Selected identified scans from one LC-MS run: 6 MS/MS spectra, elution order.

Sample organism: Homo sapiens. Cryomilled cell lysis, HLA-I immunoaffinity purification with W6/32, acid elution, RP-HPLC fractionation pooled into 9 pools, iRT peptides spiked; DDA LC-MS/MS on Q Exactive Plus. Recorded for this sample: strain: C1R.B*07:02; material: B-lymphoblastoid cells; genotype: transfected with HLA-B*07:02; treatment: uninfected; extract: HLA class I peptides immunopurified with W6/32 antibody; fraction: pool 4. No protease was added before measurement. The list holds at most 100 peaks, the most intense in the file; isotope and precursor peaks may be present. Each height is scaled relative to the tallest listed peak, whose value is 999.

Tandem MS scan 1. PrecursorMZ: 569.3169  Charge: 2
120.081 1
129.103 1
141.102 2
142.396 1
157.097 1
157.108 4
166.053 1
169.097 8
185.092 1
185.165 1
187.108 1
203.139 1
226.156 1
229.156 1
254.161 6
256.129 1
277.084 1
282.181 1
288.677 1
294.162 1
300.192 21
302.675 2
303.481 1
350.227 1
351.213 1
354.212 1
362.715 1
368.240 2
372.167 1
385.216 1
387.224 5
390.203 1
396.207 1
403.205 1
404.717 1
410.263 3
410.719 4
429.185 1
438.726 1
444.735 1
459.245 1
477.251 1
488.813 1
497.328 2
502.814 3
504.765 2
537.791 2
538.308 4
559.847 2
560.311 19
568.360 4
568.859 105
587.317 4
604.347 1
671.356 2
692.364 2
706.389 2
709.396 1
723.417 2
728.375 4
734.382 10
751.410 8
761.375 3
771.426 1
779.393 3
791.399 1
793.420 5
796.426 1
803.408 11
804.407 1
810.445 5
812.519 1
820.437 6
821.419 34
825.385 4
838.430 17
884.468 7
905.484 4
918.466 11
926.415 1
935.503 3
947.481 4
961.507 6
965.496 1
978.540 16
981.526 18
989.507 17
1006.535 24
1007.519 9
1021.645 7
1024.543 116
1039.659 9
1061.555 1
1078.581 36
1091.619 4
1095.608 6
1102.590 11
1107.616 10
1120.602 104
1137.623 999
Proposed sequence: RPRGHFSPAL (prob. 0.90)
Mods: none
Formula: C51H80N18O12
Matched intensity: 70%
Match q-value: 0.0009
Fragment matches: 203.139 y2 +AL, 300.192 y3 +P, 387.224 y4 +S, 671.356 y6 +HF, 728.375 y7 +G, 884.468 y8 +R, 981.526 y9 +P, 254.161 b2 +RP, 410.263 b3 +R, 604.347 b5 +GH, 302.675 b5²⁺, 751.410 b6 +F, 838.430 b7 +S, 935.503 b8 +P, 1006.535 b9 +A, 282.181 y3-H2O, 587.317 b5-NH3, 294.162 b5-NH3²⁺, 734.382 b6-NH3, 820.437 b7-H2O, 821.419 b7-NH3, 410.719 b7-H2O²⁺, 918.466 b8-NH3, 459.245 b8-H2O²⁺, 989.507 b9-NH3, 723.417 a6, 810.445 a7, 978.540 a9, 560.311 p-H2O²⁺, 1137.623 p, 120.081 imm(F)

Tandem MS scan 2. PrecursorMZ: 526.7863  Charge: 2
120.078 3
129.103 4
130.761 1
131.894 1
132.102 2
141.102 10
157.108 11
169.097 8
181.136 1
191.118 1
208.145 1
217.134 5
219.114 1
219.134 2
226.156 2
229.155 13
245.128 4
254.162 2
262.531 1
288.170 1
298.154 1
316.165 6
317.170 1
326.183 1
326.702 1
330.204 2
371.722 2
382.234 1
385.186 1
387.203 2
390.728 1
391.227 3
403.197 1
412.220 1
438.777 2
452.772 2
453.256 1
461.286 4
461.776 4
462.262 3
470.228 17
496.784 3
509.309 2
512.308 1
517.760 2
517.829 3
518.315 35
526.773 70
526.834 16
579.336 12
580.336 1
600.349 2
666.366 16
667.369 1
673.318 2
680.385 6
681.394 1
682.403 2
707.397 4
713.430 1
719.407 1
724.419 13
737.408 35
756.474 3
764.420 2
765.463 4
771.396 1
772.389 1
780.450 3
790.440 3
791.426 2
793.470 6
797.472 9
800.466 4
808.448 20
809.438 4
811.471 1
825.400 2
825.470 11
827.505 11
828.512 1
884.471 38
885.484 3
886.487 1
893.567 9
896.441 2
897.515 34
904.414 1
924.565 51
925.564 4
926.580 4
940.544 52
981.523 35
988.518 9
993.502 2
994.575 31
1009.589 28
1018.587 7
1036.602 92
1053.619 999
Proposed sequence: APFASPRHGL (prob. 0.90)
Mods: none
Formula: C48H73N15O12
Matched intensity: 9%
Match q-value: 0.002
Fragment matches: 132.102 y1 +L, 326.183 y3 +HG, 579.336 y5 +PR, 666.366 y6 +S, 737.408 y7 +A, 884.471 y8 +F, 981.523 y9 +P, 169.097 b2 +AP, 316.165 b3 +F, 387.203 b4 +A, 298.154 b3-H2O, 141.102 a2, 288.170 a3, 120.078 imm(F), 317.170 b3 M+1, 580.336 y5 M+1, 667.369 y6 M+1

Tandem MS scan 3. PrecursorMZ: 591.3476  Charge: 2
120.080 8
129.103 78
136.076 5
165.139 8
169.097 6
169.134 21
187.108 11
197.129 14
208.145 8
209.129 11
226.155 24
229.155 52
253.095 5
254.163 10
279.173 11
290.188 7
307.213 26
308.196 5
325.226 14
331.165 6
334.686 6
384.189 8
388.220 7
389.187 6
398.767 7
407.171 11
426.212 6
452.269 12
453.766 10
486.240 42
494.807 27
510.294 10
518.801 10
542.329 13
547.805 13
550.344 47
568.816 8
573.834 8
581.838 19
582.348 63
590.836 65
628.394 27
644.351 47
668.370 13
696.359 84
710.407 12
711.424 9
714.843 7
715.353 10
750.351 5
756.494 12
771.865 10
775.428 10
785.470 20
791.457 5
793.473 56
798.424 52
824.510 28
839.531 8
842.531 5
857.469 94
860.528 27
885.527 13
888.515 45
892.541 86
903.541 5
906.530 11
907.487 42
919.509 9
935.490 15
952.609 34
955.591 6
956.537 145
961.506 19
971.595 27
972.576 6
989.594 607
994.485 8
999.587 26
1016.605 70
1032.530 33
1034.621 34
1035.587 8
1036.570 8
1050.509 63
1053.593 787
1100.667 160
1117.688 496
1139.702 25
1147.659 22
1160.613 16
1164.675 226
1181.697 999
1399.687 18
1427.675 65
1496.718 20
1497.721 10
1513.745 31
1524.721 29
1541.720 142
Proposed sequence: KPVFRKM(ox)LF (prob. 0.99)
Mods: oxidation on M7
Formula: C57H92N14O11S
Matched intensity: 39%
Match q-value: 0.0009
Fragment matches: 279.173 y2 +LF, 426.212 y3 +M(ox), 710.407 y5 +RK, 857.469 y6 +F, 956.537 y7 +V, 1053.593 y8 +P, 226.155 b2 +KP, 325.226 b3 +V, 628.394 b5 +FR, 756.494 b6 +K, 903.541 b7 +M(ox), 452.269 b7²⁺, 1016.605 b8 +L, 793.473 y6-CH4SO, 892.541 y7-CH4SO, 989.594 y8-CH4SO, 1036.570 y8-NH3, 208.145 b2-H2O, 209.129 b2-NH3, 307.213 b3-H2O, 308.196 b3-NH3, 839.531 b7-CH4SO, 885.527 b7-H2O, 952.609 b8-CH4SO, 999.587 b8-NH3, 582.348 p-H2O²⁺, 775.428 int PVFRKM(ox), 120.080 imm(F)

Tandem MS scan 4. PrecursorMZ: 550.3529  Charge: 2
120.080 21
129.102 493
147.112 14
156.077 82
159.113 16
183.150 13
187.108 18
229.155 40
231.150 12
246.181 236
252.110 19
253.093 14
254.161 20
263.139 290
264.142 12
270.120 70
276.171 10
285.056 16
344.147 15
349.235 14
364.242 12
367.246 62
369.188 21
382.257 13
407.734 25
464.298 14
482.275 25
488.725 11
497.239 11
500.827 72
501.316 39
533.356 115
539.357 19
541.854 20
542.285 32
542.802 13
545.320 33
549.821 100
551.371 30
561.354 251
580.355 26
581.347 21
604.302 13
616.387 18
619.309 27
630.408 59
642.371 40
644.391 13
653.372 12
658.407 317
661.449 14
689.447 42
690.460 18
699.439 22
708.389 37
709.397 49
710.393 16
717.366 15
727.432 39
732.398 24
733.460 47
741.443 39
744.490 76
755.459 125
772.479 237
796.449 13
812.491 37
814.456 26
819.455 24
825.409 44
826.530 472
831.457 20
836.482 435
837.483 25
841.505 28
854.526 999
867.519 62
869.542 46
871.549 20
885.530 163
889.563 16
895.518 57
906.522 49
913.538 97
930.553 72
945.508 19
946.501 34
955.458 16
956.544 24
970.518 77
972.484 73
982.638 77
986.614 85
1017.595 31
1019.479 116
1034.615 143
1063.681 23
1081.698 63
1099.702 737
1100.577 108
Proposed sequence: LPRPPPPVKV (prob. 0.99)
Mods: none
Formula: C53H90N14O11
Matched intensity: 46%
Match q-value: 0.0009
Fragment matches: 246.181 y2 +KV, 539.357 y5 +PPV, 733.460 y7 +PP, 889.563 y8 +R, 986.614 y9 +P, 367.246 b3 +LPR, 464.298 b4 +P, 561.354 b5 +P, 658.407 b6 +P, 755.459 b7 +P, 854.526 b8 +V, 229.155 y2-NH3, 349.235 b3-H2O, 183.150 a2, 533.356 a5, 630.408 a6, 826.530 a8, 1099.702 p, 545.320 int PRPPP, 616.387 int PPPPVK, 642.371 int PRPPPP

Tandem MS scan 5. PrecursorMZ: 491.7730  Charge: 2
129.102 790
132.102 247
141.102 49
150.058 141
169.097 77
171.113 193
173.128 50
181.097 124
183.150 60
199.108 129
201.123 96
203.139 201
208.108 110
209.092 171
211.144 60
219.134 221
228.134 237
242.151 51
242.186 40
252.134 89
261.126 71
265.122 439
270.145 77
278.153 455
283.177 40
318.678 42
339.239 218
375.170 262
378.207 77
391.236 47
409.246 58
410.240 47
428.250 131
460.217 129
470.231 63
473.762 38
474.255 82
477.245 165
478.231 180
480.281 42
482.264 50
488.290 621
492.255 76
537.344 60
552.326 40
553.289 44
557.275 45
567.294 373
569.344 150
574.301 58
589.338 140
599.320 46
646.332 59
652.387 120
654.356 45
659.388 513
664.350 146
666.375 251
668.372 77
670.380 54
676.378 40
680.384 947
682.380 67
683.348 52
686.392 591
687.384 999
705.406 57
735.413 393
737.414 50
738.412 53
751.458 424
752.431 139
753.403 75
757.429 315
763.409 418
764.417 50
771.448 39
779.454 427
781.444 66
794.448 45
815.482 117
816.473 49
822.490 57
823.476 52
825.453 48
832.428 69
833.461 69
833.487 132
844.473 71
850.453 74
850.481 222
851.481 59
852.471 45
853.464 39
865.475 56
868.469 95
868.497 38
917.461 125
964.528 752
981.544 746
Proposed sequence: QPAPTPLKM (prob. 0.99)
Mods: none
Formula: C44H75N11O12S
Matched intensity: 28%
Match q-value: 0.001
Fragment matches: 150.058 y1 +M, 278.153 y2 +K, 391.236 y3 +L, 488.290 y4 +P, 589.338 y5 +T, 686.392 y6 +P, 757.429 y7 +A, 833.487 b8, 261.126 y2-NH3, 208.108 b2-H2O, 209.092 b2-NH3, 477.245 b5-H2O, 478.231 b5-NH3, 574.301 b6-H2O, 687.384 b7-H2O, 815.482 b8-H2O, 252.134 int APT-H2O, 270.145 int APT, 339.239 int PLK, 409.246 int PTPL

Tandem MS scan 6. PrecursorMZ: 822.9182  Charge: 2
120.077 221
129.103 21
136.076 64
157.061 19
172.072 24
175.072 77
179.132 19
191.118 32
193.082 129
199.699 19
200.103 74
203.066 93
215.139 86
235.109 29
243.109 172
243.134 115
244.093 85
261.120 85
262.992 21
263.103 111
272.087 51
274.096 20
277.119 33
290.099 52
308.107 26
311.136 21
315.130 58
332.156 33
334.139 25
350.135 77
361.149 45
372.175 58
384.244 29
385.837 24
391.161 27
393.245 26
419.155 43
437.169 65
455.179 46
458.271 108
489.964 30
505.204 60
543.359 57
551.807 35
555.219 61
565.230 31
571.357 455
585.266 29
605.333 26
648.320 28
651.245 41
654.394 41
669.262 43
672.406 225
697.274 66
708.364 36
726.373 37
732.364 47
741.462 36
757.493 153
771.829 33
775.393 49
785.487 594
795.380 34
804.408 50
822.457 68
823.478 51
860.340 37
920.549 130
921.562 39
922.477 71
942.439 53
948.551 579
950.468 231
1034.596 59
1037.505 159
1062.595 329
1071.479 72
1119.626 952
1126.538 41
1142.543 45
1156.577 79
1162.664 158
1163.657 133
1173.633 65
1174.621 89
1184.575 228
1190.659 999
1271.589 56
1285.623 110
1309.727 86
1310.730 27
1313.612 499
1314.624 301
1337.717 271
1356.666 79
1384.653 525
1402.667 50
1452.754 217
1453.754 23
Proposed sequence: RSTIITLYNGAFDSS (prob. 0.99)
Mods: none
Formula: C72H113N19O25
Matched intensity: 64%
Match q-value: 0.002
Fragment matches: 193.082 y2 +SS, 308.107 y3 +D, 455.179 y4 +F, 697.274 y7 +NGA, 860.340 y8 +Y, 458.271 b4, 571.357 b5 +I, 672.406 b6 +T, 785.487 b7 +L, 393.245 b7²⁺, 948.551 b8 +Y, 1062.595 b9 +N, 1119.626 b10 +G, 1190.659 b11 +A, 1337.717 b12 +F, 1452.754 b13 +D, 175.072 y2-H2O, 290.099 y3-H2O, 437.169 y4-H2O, 565.230 y6-H2O, 1384.653 y13-NH3, 654.394 b6-H2O, 384.244 b7-H2O²⁺, 551.807 b10-NH3²⁺, 1173.633 b11-NH3, 543.359 a5, 757.493 a7, 1034.596 a9, 1162.664 a11, 1309.727 a12, 172.072 int NG, 203.066 int DS, 215.139 int TI, 235.109 int FD-CO, 243.109 int NGA, 263.103 int FD, 334.139 int AFD, 350.135 int FDS, 391.161 int GAFD, 136.076 imm(Y), 1163.657 a11 M+1, 1310.730 a12 M+1, 1453.754 b13 M+1